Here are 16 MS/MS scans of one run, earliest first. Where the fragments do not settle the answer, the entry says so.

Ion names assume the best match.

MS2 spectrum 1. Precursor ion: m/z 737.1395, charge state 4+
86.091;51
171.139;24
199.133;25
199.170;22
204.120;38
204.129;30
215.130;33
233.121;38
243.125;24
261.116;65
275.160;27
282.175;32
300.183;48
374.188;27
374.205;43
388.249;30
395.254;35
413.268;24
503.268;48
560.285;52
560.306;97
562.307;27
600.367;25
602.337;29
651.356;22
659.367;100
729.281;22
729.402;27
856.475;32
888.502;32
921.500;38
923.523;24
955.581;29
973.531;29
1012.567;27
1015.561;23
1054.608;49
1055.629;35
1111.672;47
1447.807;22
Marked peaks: [(659.367, "y6+"), (560.306, "y5+"), (1054.608, "b10+"), (374.205, "int(PYL)"), (282.175, "b3-H2O+"), (204.129, "y1+"), (388.249, "y3+"), (600.367, "int(PYLIL)"), (413.268, "b4+")]
Sequence: VVTLIGKDEVPYLILETDC[+57.0215]QVGDIAK[+57.0215]
Confidence: 30%
Alternatives: VVTLIGKDEVPYLILETDC[+57.0215]QVGD[+57.0215]IAK (5%)
These differ only in where the modification sits.
Observed mass: 2944.529 Da

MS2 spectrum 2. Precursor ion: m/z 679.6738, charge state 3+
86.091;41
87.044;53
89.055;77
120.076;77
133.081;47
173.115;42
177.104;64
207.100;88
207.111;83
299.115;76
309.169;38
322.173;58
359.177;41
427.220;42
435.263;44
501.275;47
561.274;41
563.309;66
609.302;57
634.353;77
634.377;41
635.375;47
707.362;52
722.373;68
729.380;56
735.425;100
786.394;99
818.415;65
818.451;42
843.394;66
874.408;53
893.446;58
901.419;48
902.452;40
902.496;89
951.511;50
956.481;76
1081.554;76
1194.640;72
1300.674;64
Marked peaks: [(735.425, "y6+"), (956.481, "b8+"), (1081.554, "y9+"), (1194.640, "y10+"), (843.394, "b7+"), (435.263, "y3+"), (634.377, "y5+"), (309.169, "y5-NH3++")]
Sequence: [+57.0215]-SFTEIHALMSQTAQLFR
Confidence: 25%
Alternatives: SFTEIH[+57.0215]ALMSQTAQLFR (5%); SFTEIH[+57.0215]ALMSQTAQIFR (5%)
Observed mass: 2036.000 Da

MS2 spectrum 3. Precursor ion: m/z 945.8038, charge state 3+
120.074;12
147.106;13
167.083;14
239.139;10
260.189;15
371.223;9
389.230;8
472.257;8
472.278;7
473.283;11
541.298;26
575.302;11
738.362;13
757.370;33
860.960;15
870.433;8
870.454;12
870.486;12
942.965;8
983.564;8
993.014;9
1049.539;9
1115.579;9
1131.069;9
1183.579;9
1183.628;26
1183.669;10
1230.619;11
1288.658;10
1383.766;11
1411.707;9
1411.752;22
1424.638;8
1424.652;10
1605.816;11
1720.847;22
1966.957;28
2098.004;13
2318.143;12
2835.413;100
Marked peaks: [(2835.413, "p+"), (757.370, "b7+"), (1966.957, "b17-H2O+"), (1183.628, "b11+"), (1720.847, "b15+"), (1411.752, "b13+"), (2098.004, "b18+"), (738.362, "y6+"), (870.454, "b8+"), (2318.143, "b20+"), (575.302, "y5+"), (1605.816, "b14+"), (1424.652, "y11+"), (1115.579, "y9+"), (1131.069, "b19++"), (1049.539, "b18++"), (371.223, "y3-H2O+"), (983.564, "b9+")]
Sequence: VRLGDTDLIAEVEH[+57.0215]DYTIYGEELK
Confidence: 35%
Alternatives: nothing close
Observed mass: 2834.390 Da

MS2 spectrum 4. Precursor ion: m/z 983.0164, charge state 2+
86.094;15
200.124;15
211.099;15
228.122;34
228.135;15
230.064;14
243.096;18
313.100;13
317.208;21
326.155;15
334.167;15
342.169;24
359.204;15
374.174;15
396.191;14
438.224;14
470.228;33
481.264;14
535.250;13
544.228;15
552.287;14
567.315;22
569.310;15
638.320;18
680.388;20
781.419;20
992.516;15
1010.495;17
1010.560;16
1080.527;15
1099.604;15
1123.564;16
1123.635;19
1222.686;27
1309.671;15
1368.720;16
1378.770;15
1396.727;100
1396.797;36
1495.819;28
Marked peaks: nothing assigned
Sequence: unidentified
Observed mass: 1964.018 Da

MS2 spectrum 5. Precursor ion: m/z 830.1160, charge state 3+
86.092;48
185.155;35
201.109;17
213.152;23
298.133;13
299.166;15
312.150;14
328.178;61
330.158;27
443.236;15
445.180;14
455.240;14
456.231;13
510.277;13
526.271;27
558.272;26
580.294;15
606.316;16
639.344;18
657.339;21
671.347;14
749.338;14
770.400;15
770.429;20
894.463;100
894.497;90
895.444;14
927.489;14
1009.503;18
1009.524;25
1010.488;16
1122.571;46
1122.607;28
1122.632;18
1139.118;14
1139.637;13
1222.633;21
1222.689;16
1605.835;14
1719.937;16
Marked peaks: [(894.463, "y8+"), (1122.607, "y10+"), (526.271, "y4+"), (657.339, "b6+"), (770.429, "b7+"), (1009.503, "y9+"), (639.344, "b6-H2O+"), (1605.835, "y15+"), (455.240, "y3+"), (1139.637, "b11+")]
Sequence: IVDLSEIIANAQVIDPSALAH[+57.0215]NK
Confidence: 35%
Alternatives: nothing close
Observed mass: 2487.326 Da

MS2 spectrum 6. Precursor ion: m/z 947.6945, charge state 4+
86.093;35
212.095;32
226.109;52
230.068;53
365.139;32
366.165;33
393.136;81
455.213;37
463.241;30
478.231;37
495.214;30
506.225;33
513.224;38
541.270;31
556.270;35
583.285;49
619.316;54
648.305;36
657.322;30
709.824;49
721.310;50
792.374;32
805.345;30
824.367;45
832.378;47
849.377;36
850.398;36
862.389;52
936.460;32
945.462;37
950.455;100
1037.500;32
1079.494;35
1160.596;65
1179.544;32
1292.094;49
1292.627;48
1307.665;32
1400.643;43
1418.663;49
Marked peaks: [(950.455, "y8+"), (393.136, "b3+"), (619.316, "b5+"), (709.824, "y13++"), (1292.094, "y23++"), (832.378, "b7-NH3+"), (824.367, "y15++"), (1400.643, "y13-H2O+"), (478.231, "a4+"), (945.462, "y17-H2O++"), (849.377, "y7+"), (1079.494, "y9+"), (506.225, "b4+"), (792.374, "y6+"), (1179.544, "y21++"), (365.139, "a3+"), (463.241, "y3+")]
Sequence: NN[+0.9840]YILMVEGGIPQGTEYFLTQGPNAETGAEEC[+57.0215]RK
Confidence: 45%
Alternatives: N[+0.9840]NYILMVEGGIPQGTEYFLTQGPNAETGAEEC[+57.0215]RK (45%)
These differ only in where the modification sits.
Observed mass: 3786.749 Da

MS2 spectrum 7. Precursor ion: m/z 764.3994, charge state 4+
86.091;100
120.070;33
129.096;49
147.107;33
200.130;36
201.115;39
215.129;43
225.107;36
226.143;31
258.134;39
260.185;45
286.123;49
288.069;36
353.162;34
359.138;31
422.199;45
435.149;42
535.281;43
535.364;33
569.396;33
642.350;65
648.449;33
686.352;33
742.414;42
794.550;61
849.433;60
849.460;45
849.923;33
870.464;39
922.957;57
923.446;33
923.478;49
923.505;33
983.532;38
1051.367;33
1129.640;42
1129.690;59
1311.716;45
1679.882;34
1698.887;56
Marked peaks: [(642.350, "b6+"), (794.550, "y7+"), (849.433, "y16++"), (922.957, "y17++"), (1311.716, "y12+"), (435.149, "int(FGDD)"), (870.464, "b8+"), (983.532, "b9+"), (1679.882, "y16-H2O+"), (648.449, "int(PKPIVI)"), (535.364, "int(PKPIV)"), (569.396, "y5+")]
Sequence: ELQSLALDINIFGDDVDEDGTPKPIVIK
Confidence: 40%
Alternatives: nothing close
Observed mass: 3053.568 Da

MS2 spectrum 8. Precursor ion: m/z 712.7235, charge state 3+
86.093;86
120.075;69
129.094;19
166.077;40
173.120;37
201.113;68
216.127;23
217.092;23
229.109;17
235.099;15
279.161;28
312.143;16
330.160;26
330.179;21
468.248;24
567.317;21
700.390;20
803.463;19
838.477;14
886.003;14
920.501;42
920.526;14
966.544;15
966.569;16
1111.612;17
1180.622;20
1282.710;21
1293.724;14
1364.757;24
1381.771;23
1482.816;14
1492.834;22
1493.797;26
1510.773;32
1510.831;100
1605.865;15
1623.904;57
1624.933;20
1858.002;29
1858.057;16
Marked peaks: [(1510.831, "b14+"), (1623.904, "b15+"), (920.501, "b17-H2O++"), (1858.002, "b17+"), (1493.797, "b14-NH3+"), (1364.757, "b13-H2O+"), (1492.834, "b14-H2O+"), (1180.622, "b11-H2O+"), (803.463, "b15-H2O++"), (1111.612, "b10+"), (966.544, "y18-H2O++"), (1605.865, "b15-H2O+"), (886.003, "b16++"), (1293.724, "b12-H2O+"), (920.526, "y8-H2O+")]
Sequence: [+57.0215]-EVTSKPANKVSLAQLFSIF
Confidence: 20%
Alternatives: EVTSKPANK[+57.0215]VSLAQLFSIF (10%); EVTSK[+57.0215]PANKVSLAQLFSIF (10%)
These differ only in where the modification sits.
Observed mass: 2135.149 Da

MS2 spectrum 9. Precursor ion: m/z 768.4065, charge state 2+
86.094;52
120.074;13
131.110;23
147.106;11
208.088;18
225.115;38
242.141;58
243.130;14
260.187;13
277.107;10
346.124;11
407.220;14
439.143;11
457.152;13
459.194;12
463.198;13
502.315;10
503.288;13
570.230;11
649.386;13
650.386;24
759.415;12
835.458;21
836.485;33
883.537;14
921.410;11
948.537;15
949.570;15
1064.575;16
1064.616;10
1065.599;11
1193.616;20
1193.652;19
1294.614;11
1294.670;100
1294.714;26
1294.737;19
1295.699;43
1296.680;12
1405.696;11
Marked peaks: [(86.094, "L/I immonium"), (650.386, "y5+ M+1"), (835.458, "y6+"), (948.537, "y7+"), (649.386, "y5+"), (570.230, "b5-NH3+"), (502.315, "y4+")]
Sequence: LQTEDLWFEILK picked at isotope +1
Confidence: 80%
Alternatives: nothing close
Observed mass: 1534.798 Da (M+1 peak)

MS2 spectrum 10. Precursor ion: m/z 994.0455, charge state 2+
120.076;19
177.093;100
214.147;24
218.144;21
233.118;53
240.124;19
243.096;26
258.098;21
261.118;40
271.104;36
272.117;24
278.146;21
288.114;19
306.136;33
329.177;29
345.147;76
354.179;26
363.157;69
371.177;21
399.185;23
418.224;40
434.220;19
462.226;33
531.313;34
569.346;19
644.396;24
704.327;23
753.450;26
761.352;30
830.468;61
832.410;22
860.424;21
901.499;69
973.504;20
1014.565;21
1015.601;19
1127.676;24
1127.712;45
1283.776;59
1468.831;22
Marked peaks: [(901.499, "y9+"), (830.468, "y8+"), (1283.776, "y13+"), (418.224, "y4+"), (531.313, "y5+"), (462.226, "b4+"), (761.352, "b8+"), (329.177, "y3-H2O+"), (644.396, "y6+"), (1127.676, "y11+"), (704.327, "b7+"), (1468.831, "y15+"), (1014.565, "y10+"), (278.146, "a2+"), (860.424, "b9+"), (973.504, "b10+")]
Sequence: [+57.0215]-FTGVGGQGVLLAGEILAEAK
Confidence: 70%
Alternatives: nothing close
Observed mass: 1986.076 Da

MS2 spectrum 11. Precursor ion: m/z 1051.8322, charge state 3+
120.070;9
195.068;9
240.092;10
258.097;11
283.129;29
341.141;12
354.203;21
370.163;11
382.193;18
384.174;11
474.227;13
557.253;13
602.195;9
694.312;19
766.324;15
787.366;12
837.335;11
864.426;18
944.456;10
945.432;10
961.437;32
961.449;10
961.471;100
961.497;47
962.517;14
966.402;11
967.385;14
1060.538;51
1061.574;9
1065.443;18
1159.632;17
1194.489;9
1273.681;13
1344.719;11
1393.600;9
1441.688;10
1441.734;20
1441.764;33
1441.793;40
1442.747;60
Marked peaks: [(961.471, "y9+"), (1060.538, "y10+"), (1441.734, "y14+"), (694.312, "y6+"), (864.426, "y8+"), (1065.443, "b9+"), (474.227, "y4+"), (341.141, "b3+"), (837.335, "b7+"), (944.456, "y9-NH3+"), (1393.600, "b12+"), (1194.489, "b10+")]
Sequence: NPEN[+0.9840]YFAEVEQAAFTPANVVPGIGYSPDR
Confidence: 65%
Alternatives: N[+0.9840]PENYFAEVEQAAFTPANVVPGIGYSPDR (20%)
These differ only in where the modification sits.
Source protein: Catalase (katA, Q9ZKX5); Residues: 302-330; Observed mass: 3152.475 Da

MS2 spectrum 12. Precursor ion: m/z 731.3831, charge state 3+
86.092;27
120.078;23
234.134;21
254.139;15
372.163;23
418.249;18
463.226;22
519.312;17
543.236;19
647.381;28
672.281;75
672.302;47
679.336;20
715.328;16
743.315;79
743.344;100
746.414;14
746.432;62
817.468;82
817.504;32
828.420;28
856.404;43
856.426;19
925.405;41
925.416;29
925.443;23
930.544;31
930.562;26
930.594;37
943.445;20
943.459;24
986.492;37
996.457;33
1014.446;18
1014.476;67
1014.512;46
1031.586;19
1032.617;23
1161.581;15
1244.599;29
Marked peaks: [(743.344, "b6+"), (817.468, "y8+"), (1014.476, "b9+"), (746.432, "y7+"), (672.302, "b5+"), (1014.512, "b19-H2O++"), (986.492, "a9+"), (996.457, "b9-H2O+"), (1244.599, "b11-H2O+"), (647.381, "y6+"), (828.420, "b15-H2O++"), (930.562, "y9+"), (372.163, "b6++"), (925.443, "b8-H2O+"), (463.226, "b8-H2O++"), (679.336, "b12-H2O++"), (943.445, "b8+"), (856.426, "b7+"), (519.312, "y5+")]
Sequence: [+57.0215]-REAEEAISAFTLAVQTALSK
Confidence: 45%
Alternatives: RE[+57.0215]AEEAISAFTLAVQTALSK (10%); REAEE[+57.0215]AISAFTLAVQTALSK (10%); REAE[+57.0215]EAISAFTLAVQTALSK (10%)
These differ only in where the modification sits.
Observed mass: 2191.127 Da

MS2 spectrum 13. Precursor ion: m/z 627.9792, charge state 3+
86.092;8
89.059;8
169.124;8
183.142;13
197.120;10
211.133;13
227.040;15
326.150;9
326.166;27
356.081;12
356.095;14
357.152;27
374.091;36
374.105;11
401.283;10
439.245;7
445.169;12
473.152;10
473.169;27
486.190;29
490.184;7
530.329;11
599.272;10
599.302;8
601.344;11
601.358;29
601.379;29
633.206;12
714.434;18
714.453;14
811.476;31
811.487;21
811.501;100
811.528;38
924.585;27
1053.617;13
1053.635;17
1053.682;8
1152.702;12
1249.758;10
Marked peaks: [(811.501, "y7+"), (601.358, "y5+"), (924.585, "y8+"), (473.169, "b4+"), (1053.635, "y9+"), (356.095, "b3-H2O+"), (714.453, "y6+"), (1152.702, "y10+"), (633.206, "b5+"), (374.105, "b3+"), (530.329, "y4+"), (1249.758, "y11+"), (401.283, "y3+")]
Sequence: C[+39.9949]TEVC[+57.0215]PVEIPLAELIR
Confidence: 70%
Alternatives: nothing close
Observed mass: 1880.916 Da

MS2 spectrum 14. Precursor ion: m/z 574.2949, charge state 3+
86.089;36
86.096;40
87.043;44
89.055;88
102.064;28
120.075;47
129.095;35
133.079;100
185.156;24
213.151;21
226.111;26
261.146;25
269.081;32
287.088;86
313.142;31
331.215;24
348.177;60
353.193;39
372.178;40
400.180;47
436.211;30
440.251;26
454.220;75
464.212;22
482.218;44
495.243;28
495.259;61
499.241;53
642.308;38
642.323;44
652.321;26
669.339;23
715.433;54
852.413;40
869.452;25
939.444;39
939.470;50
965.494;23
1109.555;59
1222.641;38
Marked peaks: [(495.259, "y4+"), (1109.555, "y10+"), (939.470, "y8+"), (400.180, "b4+"), (482.218, "b5-NH3+"), (642.323, "y5+"), (852.413, "y7+"), (86.096, "L/I immonium"), (1222.641, "y11+"), (652.321, "b7-NH3+")]
Sequence: DGNLVIGLSN[-17.0265]IFFSNK
Confidence: 35%
Alternatives: nothing close
Observed mass: 1719.863 Da

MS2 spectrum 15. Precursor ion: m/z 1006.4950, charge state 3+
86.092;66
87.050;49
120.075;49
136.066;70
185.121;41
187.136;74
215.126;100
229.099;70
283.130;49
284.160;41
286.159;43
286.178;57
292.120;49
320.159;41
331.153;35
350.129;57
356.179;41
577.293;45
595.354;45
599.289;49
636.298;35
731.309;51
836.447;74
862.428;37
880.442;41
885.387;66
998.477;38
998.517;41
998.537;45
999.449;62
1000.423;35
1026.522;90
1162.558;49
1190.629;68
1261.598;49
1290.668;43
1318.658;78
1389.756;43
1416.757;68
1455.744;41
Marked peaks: [(1026.522, "b9+"), (885.387, "y8+"), (999.449, "y9+"), (998.517, "a9+"), (862.428, "b8-NH3+")]
Sequence: YFNVRGAAFYQVINNFINSYGQDTSK picked at isotope +1
Confidence: 30%
Alternatives: YFNVRGAAFYQVINNFIN[+0.9840]SYGQDTSK (15%)
Deamidation and a 13C precursor both add about 1 Da.
Observed mass: 3016.463 Da (M+1 peak)

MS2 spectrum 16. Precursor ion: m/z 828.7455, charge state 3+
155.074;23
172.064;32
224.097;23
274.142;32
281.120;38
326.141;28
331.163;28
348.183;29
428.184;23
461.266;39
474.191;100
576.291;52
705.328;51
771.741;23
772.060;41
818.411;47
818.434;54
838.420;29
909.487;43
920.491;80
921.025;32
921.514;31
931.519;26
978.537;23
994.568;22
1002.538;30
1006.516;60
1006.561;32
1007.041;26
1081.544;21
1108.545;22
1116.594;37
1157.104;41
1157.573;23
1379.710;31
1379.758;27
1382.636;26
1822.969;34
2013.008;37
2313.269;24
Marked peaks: [(474.191, "int(PGFGD)"), (920.491, "y16++"), (1006.516, "y18++"), (818.434, "y7+"), (576.291, "y5+"), (705.328, "y6+"), (1157.104, "y21++"), (461.266, "y4+"), (1116.594, "y10+"), (1822.969, "y16-NH3+"), (1002.538, "y9+"), (348.183, "y3+"), (326.141, "b4+"), (331.163, "y3-NH3+"), (931.519, "y8+"), (1108.545, "y20++")]
Sequence: [+57.0215]-GGPGFGDPIERDLNAILEDLNSK
Confidence: 70%
Alternatives: nothing close
Observed mass: 2483.215 Da

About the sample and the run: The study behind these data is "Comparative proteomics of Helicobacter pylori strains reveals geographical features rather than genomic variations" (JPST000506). Conditions of this sample: organism: Helicobacter pylori. For digestion, trypsin was used.